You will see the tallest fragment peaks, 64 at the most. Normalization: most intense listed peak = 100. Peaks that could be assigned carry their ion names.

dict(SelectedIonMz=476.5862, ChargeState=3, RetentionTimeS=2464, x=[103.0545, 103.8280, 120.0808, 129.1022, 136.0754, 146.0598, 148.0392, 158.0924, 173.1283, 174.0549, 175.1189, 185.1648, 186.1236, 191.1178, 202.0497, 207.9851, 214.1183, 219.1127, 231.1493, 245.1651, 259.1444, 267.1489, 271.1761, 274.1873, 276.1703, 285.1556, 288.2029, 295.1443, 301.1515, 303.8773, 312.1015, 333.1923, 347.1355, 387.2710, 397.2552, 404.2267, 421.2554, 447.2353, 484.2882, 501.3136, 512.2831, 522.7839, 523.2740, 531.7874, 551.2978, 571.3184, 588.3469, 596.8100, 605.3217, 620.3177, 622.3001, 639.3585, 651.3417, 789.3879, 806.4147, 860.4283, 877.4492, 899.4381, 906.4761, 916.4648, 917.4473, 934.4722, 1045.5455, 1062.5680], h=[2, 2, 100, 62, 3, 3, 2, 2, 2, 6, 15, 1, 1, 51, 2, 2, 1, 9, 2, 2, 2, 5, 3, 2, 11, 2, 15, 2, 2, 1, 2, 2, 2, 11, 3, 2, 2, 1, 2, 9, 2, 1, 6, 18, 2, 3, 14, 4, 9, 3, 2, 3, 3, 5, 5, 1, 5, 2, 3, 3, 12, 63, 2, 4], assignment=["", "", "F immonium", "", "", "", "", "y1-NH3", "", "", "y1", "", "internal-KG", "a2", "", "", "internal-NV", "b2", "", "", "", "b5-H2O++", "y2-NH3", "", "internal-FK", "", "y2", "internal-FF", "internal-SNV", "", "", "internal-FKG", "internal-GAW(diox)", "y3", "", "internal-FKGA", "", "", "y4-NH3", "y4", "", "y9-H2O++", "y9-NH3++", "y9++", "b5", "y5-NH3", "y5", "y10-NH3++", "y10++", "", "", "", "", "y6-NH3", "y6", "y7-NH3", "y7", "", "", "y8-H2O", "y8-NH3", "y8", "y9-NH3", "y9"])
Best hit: AFFKGAW(diox)SNVLR
Confidence: 90%
Runners-up: nothing close
Theoretical neutral mass: 1426.7357 Da | Mass error: +0.7 ppm | Backbone bonds with an ion: 10 of 11 | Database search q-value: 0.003 | Residues whose order the peaks leave open: A1-F2

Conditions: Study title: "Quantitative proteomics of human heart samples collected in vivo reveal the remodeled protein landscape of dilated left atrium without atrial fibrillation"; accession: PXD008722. The sample derives from Homo sapiens. Conditions of this sample: material: right atrium biopsy; clinical group: mitral valve regurgitation; fraction: 8. The digestion used trypsin. The peptide ions were fragmented by HCD; the mass spectrometer was Q Exactive.